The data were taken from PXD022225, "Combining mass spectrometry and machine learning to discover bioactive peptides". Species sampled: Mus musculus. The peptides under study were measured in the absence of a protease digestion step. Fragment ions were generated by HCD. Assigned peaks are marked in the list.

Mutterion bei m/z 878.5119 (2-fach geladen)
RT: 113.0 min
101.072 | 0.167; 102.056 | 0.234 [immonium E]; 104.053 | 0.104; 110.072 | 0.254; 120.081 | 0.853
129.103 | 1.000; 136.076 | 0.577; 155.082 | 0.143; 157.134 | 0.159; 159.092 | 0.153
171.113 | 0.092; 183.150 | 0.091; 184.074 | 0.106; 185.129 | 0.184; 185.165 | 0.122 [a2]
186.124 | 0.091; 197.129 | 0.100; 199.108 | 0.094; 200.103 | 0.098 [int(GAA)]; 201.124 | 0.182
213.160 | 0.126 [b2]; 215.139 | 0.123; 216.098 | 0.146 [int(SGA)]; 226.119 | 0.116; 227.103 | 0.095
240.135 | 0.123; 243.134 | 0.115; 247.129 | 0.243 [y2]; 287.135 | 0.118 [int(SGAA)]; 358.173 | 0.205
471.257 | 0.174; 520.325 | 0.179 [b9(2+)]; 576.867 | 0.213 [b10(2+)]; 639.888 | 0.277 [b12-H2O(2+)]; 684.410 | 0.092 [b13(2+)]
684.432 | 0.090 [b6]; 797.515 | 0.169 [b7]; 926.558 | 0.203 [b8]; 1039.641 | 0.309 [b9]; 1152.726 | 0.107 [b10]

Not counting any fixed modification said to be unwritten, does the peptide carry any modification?
No reportable modification.

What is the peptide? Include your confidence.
{"VITKELIEIISGAAALD": 0.99}

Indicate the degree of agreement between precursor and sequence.
Theoretical m/z = 878.5088, thus error = +3.6 ppm.